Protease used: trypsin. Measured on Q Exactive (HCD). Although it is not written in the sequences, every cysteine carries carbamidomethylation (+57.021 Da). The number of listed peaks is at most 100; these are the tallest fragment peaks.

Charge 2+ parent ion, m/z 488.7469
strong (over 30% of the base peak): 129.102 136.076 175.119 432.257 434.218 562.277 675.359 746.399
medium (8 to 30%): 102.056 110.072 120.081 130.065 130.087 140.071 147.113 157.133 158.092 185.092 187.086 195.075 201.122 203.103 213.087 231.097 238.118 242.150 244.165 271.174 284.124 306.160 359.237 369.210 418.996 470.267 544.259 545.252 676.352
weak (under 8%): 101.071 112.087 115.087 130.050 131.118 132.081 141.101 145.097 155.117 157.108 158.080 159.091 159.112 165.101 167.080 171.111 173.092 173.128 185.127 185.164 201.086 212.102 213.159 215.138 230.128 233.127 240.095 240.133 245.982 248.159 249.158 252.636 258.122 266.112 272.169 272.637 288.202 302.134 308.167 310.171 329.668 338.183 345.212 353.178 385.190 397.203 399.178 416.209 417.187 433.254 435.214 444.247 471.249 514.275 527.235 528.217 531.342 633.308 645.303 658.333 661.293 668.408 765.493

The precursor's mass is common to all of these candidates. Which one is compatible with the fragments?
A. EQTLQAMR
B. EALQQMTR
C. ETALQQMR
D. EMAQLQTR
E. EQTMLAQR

C, ETALQQMR. Counting the matched b and y ions gives 2 for A, 2 for B, 9 for C, 1 for D and 1 for E.

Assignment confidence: 99%
Fragment ions: {"y4": 562.277, "y1": 175.119, "y3": 434.218, "y6": 746.399, "y5": 675.359, "b2-H2O": 213.087, "y4-NH3": 545.252, "internal-AL-CO": 157.133, "y2": 306.160, "b3-H2O": 284.124, "a2": 203.103, "y1-NH3": 158.092, "internal-LQ": 242.150, "b2": 231.097, "a1": 102.056, "internal-AL": 185.127, "b4-H2O": 397.203, "imm. Q": 101.071, "y5-NH3^2": 329.668, "y3-NH3": 417.187, "b3": 302.134, "y5^2": 338.183, "internal-TA": 173.092, "y5-NH3": 658.333, "y3-H2O": 416.209, "imm. R-NH3": 112.087, "internal-TA-CO": 145.097, "y1-H2O": 157.108}